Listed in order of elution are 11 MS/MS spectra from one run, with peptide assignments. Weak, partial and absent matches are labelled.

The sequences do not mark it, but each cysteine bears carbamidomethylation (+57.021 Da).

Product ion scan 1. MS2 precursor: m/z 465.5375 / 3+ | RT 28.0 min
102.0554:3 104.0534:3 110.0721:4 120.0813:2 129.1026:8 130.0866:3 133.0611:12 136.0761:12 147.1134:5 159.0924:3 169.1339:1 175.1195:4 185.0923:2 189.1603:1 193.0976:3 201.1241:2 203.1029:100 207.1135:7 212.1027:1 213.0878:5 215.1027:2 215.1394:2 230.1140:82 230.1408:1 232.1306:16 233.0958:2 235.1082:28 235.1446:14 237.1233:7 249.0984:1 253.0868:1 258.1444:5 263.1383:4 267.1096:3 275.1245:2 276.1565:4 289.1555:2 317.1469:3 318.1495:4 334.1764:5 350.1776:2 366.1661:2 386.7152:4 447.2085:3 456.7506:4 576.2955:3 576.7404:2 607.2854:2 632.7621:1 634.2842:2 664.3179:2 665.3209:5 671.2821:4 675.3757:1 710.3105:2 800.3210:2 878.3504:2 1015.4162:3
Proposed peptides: {"IEHHEDWGDEK": 0.90}
Annotation:
102.0554 → E immonium
110.0721 → H immonium
129.1026 → y1-H2O
130.0866 → y1-NH3
147.1134 → y1
159.0924 → W immonium
215.1394 → a2
258.1444 → y2-H2O
276.1565 → y2
576.7404 → y9++
634.2842 → y5
878.3504 → y7
1015.4162 → y8

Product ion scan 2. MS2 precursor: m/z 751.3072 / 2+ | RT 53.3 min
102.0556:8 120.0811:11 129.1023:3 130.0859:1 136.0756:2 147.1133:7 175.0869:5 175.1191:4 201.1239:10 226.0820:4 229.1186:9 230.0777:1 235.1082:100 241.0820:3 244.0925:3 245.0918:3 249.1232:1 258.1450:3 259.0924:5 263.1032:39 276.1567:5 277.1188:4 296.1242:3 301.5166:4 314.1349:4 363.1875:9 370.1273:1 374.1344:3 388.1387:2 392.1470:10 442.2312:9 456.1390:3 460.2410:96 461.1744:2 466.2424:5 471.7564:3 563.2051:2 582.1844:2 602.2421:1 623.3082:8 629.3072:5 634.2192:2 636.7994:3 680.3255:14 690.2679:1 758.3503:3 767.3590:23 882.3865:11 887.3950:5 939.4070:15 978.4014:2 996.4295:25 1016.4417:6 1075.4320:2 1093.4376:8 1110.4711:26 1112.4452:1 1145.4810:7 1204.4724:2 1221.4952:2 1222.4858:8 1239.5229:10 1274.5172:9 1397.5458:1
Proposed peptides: {"DFENGGDSGYPSEK": 0.99}
Annotation:
102.0556 → E immonium
120.0811 → F immonium
129.1023 → y1-H2O
130.0859 → y1-NH3
136.0756 → Y immonium
147.1133 → y1
226.0820 → internal-EN-H2O
230.0777 → internal-GGD
235.1082 → a2
244.0925 → internal-EN
245.0918 → b2-H2O
249.1232 → internal-FE-CO
258.1450 → y2-H2O
263.1032 → b2
276.1567 → y2
277.1188 → internal-FE
296.1242 → internal-PSE-H2O
314.1349 → internal-PSE
363.1875 → y3
374.1344 → b3-H2O
392.1470 → b3
442.2312 → y4-H2O
460.2410 → y4
563.2051 → b5
623.3082 → y5
680.3255 → y6
767.3590 → y7
882.3865 → y8
939.4070 → y9
996.4295 → y10
1093.4376 → y11-NH3
1110.4711 → y11
1221.4952 → y12-H2O
1222.4858 → y12-NH3
1239.5229 → y12
Probably mixed in: VEEEEEEYGYAR, charge 2, m/z 751.82; its peaks: y1 175.1191, b2 229.1186, y4 466.2424, y5 629.3072, y6 758.3503, y7 887.3950, y8 1016.4417, y9 1145.4810, y10 1274.5172

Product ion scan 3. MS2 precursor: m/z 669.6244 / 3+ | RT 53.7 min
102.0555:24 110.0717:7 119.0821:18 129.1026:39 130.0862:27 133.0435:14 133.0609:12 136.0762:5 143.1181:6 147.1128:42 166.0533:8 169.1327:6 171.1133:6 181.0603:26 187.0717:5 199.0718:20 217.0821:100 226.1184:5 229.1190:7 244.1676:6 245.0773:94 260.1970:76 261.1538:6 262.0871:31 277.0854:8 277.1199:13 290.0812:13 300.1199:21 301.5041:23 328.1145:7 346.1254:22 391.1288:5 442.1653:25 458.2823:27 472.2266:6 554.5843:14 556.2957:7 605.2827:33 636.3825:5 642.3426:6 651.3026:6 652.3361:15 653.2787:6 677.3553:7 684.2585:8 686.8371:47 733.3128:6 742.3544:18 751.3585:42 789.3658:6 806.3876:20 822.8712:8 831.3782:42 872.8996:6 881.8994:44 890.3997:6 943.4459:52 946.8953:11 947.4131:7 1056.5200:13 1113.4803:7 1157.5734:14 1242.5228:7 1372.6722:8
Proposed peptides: {"DETCESQTIHENSTDLK": 0.99}
Annotation:
102.0555 → E immonium
110.0717 → H immonium
129.1026 → y1-H2O
130.0862 → y1-NH3
133.0435 → C(cam) immonium
147.1128 → y1
217.0821 → a2
229.1190 → internal-DL
245.0773 → b2
260.1970 → y2
262.0871 → internal-TC
290.0812 → internal-CE
328.1145 → b3-H2O
346.1254 → b3
391.1288 → internal-ETC
472.2266 → y8++
554.5843 → y14+++
677.3553 → y6
686.8371 → y12++
742.3544 → y13-H2O++
751.3585 → y13++
789.3658 → y7-NH3
806.3876 → y7
822.8712 → y14-NH3++
831.3782 → y14++
872.8996 → y15-H2O++
881.8994 → y15++
943.4459 → y8
1056.5200 → y9
1157.5734 → y10
1372.6722 → y12

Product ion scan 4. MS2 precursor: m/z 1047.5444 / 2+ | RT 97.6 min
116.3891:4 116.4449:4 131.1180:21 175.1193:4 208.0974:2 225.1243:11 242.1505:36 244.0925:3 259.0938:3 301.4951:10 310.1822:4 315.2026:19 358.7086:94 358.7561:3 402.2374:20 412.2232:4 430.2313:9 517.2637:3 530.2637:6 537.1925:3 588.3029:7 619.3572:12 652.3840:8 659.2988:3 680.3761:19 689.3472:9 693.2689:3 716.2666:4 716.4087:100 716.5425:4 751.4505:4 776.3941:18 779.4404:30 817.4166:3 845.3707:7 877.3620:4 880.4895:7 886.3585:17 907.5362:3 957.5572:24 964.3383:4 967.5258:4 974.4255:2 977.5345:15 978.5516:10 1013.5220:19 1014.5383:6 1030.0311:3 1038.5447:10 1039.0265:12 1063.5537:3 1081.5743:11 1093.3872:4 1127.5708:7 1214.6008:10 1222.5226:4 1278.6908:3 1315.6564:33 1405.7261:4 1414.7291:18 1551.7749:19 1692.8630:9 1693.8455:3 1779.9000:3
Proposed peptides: {"GISATLHVTSNPVQTADSPAK": 0.95}
Annotation:
315.2026 → y3
402.2374 → y4
412.2232 → b5-H2O
430.2313 → b5
517.2637 → y5
588.3029 → y6
652.3840 → a7
680.3761 → b7
689.3472 → y7
751.4505 → a8
776.3941 → y15++
779.4404 → b8
817.4166 → y8
880.4895 → b9
967.5258 → b10
1013.5220 → y10
1038.5447 → prec-H2O++
1039.0265 → prec-NH3++
1063.5537 → b11-H2O
1081.5743 → b11
1127.5708 → y11
1214.6008 → y12
1315.6564 → y13
1405.7261 → b14
1414.7291 → y14
1551.7749 → y15
1692.8630 → b17
1779.9000 → b18

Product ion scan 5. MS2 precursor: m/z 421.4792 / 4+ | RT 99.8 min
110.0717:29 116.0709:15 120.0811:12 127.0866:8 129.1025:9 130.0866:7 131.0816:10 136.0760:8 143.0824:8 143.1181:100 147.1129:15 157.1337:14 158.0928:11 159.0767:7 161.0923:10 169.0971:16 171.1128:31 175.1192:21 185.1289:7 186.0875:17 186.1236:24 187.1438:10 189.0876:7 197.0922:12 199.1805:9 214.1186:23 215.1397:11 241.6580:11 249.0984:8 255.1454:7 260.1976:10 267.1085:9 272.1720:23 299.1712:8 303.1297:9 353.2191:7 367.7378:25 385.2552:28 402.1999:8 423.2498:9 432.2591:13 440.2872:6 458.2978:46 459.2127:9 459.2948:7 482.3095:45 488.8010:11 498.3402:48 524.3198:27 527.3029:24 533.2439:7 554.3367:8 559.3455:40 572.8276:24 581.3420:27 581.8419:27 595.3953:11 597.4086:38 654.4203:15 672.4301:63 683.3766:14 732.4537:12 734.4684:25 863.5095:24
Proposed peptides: {"STNVLDPSHHIPPLR": 0.98}
Annotation:
110.0717 → H immonium
158.0928 → y1-NH3
161.0923 → a2
175.1192 → y1
189.0876 → b2
241.6580 → y4++
303.1297 → b3
385.2552 → y3
402.1999 → b4
482.3095 → y4
527.3029 → y9++
595.3953 → y5
732.4537 → y6

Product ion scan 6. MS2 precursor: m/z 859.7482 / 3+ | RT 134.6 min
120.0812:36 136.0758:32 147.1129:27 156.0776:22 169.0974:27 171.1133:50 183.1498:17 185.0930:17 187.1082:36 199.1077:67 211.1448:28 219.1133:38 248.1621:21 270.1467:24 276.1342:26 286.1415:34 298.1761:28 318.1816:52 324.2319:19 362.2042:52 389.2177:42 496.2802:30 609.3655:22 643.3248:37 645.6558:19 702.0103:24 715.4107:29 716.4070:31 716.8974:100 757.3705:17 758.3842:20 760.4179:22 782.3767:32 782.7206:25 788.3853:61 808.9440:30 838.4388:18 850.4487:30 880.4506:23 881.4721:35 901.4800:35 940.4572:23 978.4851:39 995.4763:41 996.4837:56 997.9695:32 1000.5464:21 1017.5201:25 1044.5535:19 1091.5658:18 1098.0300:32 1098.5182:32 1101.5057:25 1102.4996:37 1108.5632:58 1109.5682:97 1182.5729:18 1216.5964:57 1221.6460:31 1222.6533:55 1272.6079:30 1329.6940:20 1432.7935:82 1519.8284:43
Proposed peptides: {"DVPATVDGM[Oxidation]LGGYGHISSIDINSSR": 0.90}
Annotation:
136.0758 → Y immonium
187.1082 → a2
643.3248 → y12++
788.3853 → y23+++
838.4388 → y16++
940.4572 → y18++
978.4851 → y9
997.9695 → y19++
1091.5658 → y10
1098.0300 → y21++

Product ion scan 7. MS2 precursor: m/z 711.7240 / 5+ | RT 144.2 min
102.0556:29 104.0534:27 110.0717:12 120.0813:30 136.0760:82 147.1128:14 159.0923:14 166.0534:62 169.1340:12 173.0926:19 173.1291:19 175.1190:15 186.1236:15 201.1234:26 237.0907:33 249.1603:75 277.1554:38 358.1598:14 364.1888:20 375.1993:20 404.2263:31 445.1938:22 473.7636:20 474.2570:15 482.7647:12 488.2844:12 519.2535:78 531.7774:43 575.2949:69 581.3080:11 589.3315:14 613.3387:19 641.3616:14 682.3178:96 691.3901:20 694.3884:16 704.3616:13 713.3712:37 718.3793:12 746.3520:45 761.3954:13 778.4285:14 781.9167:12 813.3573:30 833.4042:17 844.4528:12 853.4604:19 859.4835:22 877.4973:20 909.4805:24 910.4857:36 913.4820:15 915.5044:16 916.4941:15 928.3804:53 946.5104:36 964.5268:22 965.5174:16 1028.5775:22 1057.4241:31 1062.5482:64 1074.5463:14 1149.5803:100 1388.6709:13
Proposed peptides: {"FPPLGGGGGIGYEANPGVGQAAM[Oxidation]SGSMMGSDMRPER": 0.25, "FPPLGGGGGIGYEANPGVGQAAMSGSMM[Oxidation]GSDMRPER": 0.10, "FPPLGGGGGIGYEANPGVGQAAMSGSMMGSDM[Oxidation]RPER": 0.10, "FPPLGGGGGIGYEANPGVGQAAMSGSM[Oxidation]MGSDMRPER": 0.10, "other": 0.45}
The fragments leave the site open.
Annotation (top candidate):
102.0556 → E immonium
104.0534 → M immonium
120.0813 → F immonium
136.0760 → Y immonium
175.1190 → y1
853.4604 → b10
910.4857 → b11
Probably mixed in: LGGLTQAPGNPVLAVQINQDK, charge 3, m/z 711.73; its peaks: y1 147.1128, b7 641.3616, y7 844.4528, b10 909.4805, y9 1028.5775

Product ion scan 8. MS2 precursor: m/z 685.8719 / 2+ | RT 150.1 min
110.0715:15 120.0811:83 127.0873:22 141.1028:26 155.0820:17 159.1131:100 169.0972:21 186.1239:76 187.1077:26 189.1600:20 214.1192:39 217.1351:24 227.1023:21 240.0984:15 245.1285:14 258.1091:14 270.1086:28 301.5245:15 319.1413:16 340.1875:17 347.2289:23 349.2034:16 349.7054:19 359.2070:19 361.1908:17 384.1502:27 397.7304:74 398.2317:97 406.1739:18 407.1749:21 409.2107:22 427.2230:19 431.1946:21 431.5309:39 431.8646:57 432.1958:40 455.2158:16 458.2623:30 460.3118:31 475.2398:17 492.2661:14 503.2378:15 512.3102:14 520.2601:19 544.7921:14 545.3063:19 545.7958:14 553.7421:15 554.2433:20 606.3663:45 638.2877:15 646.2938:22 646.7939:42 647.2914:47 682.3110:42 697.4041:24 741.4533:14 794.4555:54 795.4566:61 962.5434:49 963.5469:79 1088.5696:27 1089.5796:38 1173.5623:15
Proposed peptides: {"EQLMQGLLPDVK": 0.90}
Annotation:
240.0984 → b2-H2O
258.1091 → b2
458.2623 → y4
492.2661 → y9-NH3++
741.4533 → y7

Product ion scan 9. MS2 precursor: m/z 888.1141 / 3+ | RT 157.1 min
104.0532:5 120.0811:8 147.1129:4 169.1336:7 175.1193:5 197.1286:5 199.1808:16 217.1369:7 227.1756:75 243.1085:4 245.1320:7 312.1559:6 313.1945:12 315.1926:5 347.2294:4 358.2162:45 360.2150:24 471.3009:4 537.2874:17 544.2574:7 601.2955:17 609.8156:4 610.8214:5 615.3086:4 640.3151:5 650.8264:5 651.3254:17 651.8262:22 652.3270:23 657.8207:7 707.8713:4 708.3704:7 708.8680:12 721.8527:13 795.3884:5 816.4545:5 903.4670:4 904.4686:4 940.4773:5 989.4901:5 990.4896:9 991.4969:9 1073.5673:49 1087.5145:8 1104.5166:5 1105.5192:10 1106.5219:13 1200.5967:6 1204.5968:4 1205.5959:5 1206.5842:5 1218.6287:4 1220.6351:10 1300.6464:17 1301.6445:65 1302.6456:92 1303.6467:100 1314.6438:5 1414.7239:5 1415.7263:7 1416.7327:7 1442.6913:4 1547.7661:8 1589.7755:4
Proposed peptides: {"LSEERPEVM[Oxidation]LNQFPCENLLTVK": 0.90}
Annotation:
104.0532 → M immonium
120.0811 → F immonium
147.1129 → y1
312.1559 → b3-H2O
347.2294 → y3
537.2874 → y9++
544.2574 → b9++
610.8214 → y10++
615.3086 → b5
657.8207 → b11++
721.8527 → b12++
795.3884 → b13++
940.4773 → b8
1073.5673 → y9
1087.5145 → b9
1200.5967 → b10
1220.6351 → y10
1314.6438 → b11
1442.6913 → b12
1589.7755 → b13

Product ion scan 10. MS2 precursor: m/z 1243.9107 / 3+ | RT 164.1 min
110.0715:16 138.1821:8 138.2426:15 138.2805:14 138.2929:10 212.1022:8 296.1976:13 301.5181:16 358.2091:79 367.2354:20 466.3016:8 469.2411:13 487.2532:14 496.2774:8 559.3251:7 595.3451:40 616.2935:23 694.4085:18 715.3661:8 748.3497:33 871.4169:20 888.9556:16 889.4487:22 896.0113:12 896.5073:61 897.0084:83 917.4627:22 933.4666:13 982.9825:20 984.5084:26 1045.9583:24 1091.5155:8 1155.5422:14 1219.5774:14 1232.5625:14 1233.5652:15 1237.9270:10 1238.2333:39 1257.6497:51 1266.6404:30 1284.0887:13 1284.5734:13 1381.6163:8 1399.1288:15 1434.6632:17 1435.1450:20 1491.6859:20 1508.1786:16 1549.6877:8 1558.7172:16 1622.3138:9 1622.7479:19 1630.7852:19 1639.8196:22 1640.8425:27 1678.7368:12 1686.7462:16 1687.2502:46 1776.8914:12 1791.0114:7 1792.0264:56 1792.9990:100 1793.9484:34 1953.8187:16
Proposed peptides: {"NGSFWRPPPLNPYLHGMSEEQETEAFVEEPNK": 0.99}
Annotation:
110.0715 → H immonium
358.2091 → y3
469.2411 → y4-H2O
487.2532 → y4
616.2935 → y5
715.3661 → y6
748.3497 → b6
888.9556 → b15++
917.4627 → b16++
933.4666 → y8
982.9825 → b17++
1045.9583 → y18++
1155.5422 → b20++
1219.5774 → b21++
1232.5625 → y21++
1237.9270 → prec-H2O+++
1238.2333 → prec-NH3+++
1266.6404 → b11
1284.0887 → b22++
1399.1288 → b24++
1434.6632 → b25++
1491.6859 → y26++
1508.1786 → b26++
1549.6877 → y13
1639.8196 → b14
1678.7368 → y14
1686.7462 → b29++
1687.2502 → b29++ M+1
1776.8914 → b15
1953.8187 → y17

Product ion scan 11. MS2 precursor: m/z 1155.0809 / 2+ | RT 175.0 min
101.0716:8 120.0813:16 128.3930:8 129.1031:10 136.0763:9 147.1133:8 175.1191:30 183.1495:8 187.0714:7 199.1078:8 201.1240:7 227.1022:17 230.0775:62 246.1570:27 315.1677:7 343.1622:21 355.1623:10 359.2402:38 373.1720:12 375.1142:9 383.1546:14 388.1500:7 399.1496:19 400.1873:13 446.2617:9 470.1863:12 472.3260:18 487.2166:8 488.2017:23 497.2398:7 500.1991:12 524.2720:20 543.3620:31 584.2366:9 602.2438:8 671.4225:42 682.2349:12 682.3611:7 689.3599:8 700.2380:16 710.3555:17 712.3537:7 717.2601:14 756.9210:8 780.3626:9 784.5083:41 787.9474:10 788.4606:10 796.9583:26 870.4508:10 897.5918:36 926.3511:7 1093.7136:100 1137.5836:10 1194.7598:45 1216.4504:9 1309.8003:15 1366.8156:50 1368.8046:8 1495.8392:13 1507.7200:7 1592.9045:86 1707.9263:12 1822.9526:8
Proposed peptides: {"DNLGSDDPEGDTPVLLQAILAR": 0.99}
Annotation:
101.0716 → Q immonium
175.1191 → y1
187.0714 → internal-EG
199.1078 → internal-TP
227.1022 → internal-PE
230.0775 → b2
246.1570 → y2
315.1677 → a3
343.1622 → b3
359.2402 → y3
373.1720 → internal-LGSD
375.1142 → internal-GSDD
383.1546 → b4-NH3
399.1496 → internal-DPEG
400.1873 → b4
470.1863 → b5-NH3
472.3260 → y4
487.2166 → b5
500.1991 → internal-PEGDT
543.3620 → y5
584.2366 → b6-H2O
602.2438 → b6
671.4225 → y6
700.2380 → b7-NH3
784.5083 → y7
787.9474 → y15-H2O++
796.9583 → y15++
897.5918 → y8
926.3511 → b9-NH3
1093.7136 → y10
1194.7598 → y11
1216.4504 → b12
1309.8003 → y12
1366.8156 → y13
1495.8392 → y14
1592.9045 → y15
1707.9263 → y16
1822.9526 → y17

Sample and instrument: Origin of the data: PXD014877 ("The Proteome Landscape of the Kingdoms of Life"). Sample conditions: organism: Gallus gallus; fraction: high-pH fraction 7. The sample was digested using trypsin. Instrument: Q Exactive (fragmentation by HCD).